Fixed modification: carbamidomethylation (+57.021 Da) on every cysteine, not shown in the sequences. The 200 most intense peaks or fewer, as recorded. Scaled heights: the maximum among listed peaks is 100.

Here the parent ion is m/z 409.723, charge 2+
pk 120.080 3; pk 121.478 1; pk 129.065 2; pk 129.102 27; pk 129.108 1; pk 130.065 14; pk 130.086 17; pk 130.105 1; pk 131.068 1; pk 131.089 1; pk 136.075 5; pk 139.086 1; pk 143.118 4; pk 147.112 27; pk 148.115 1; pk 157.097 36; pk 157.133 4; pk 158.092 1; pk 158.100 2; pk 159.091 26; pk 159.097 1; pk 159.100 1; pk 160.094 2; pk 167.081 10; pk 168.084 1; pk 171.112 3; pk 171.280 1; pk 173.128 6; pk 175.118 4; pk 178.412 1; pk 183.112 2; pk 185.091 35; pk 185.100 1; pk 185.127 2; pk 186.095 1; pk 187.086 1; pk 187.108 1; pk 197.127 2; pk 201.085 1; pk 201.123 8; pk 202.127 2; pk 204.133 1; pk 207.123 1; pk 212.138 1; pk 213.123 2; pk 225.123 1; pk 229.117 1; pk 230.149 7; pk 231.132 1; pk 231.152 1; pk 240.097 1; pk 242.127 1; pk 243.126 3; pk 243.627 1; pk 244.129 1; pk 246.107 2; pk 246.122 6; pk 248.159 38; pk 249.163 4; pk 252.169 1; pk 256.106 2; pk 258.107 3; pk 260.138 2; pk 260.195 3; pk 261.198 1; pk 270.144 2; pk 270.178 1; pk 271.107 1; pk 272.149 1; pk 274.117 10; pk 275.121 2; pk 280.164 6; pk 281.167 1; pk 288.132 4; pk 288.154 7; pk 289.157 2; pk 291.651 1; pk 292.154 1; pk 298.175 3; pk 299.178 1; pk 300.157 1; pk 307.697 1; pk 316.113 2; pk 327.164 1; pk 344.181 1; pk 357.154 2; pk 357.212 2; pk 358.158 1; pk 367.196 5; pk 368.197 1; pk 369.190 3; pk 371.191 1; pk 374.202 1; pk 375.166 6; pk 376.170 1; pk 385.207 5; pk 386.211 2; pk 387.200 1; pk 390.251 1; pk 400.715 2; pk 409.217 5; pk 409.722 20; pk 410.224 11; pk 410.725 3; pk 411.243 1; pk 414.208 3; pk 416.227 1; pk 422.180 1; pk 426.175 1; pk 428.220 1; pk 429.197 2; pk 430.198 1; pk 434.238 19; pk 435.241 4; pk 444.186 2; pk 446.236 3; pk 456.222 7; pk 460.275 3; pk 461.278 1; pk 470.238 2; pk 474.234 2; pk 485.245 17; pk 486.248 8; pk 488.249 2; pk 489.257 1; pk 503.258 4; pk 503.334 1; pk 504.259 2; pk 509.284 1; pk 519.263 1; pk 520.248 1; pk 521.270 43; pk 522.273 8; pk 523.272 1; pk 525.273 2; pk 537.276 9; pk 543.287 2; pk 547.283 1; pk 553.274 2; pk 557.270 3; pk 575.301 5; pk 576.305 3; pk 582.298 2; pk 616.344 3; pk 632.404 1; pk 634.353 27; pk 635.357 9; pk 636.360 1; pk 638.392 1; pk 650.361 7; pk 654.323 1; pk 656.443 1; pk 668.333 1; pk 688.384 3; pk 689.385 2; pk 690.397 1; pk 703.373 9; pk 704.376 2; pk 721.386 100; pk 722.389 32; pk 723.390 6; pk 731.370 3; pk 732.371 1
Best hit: PSISWTK
ID confidence: secure
Mods: none; Elemental formula: C38H59N9O11; Matched intensity: 76%; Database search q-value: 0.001
Fragment ions: y(1)-H2O = 129.102, y(1)-NH3 = 130.086, y(1)-NH3 13C = 131.089, y(1) = 147.112, y(1) 13C = 148.115, a(2) = 157.097, a(2) 13C = 158.100, Imm-W = 159.091, Imm-W 13C = 160.094, b(2)-H2O = 167.081, b(2)-H2O 13C = 168.084, int(SI-CO) = 173.128, int(SI-H2O) = 183.112, b(2) = 185.091, b(2) 13C = 186.095, int(SI) = 201.123, int(SI) 13C = 202.127, y(2)-H2O = 230.149, y(2)-NH3 = 231.132, y(2)-H2O 13C = 231.152, int(SW-CO) = 246.122, y(2) = 248.159, y(2) 13C = 249.163, int(SW-H2O) = 256.106, int(WT-CO) = 260.138, int(SIS-H2O) = 270.144, a(3) = 270.178, int(SW) = 274.117, int(SW) 13C = 275.121, b(3)-H2O = 280.164, b(3)-H2O 13C = 281.167, int(WT) = 288.132, int(SIS) = 288.154, int(SIS) 13C = 289.157, b(3) = 298.175, b(3) 13C = 299.178, int(SWT-H2O) = 357.154, a(4) = 357.212, int(SWT-H2O) 13C = 358.158, b(4)-H2O = 367.196, b(4)-H2O 13C = 368.197, int(ISW-H2O) = 369.190, int(SWT) = 375.166, int(SWT) 13C = 376.170, b(4) = 385.207, b(4) 13C = 386.211, int(ISW) = 387.200, prec-H2O²⁺ = 400.715, prec²⁺ = 409.722, prec²⁺ 13C = 410.224, prec²⁺ 13C2 = 410.725, y(3)-H2O = 416.227, y(3) = 434.238, y(3) 13C = 435.241, int(SISW) = 474.234, int(ISWT) = 488.249, int(ISWT) 13C = 489.257, y(4)-H2O = 503.258, y(4)-H2O 13C = 504.259, y(4) = 521.270, y(4) 13C = 522.273, y(4) 13C2 = 523.272, b(5)-H2O = 553.274, y(5)-H2O = 616.344, y(5) = 634.353, y(5) 13C = 635.357, y(5) 13C2 = 636.360, b(6)-H2O = 654.323, y(6)-H2O = 703.373, y(6)-H2O 13C = 704.376, y(6) = 721.386, y(6) 13C = 722.389, y(6) 13C2 = 723.390

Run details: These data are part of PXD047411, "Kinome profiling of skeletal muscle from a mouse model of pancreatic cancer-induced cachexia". The biological material was derived from Mus musculus. Recorded for this sample: strain: C57BL/6J; material: quadriceps muscle; extract: multiplexed kinase inhibitor bead enrichment. Digested with trypsin. Fragmentation was carried out by HCD, with Q Exactive HF as the instrument.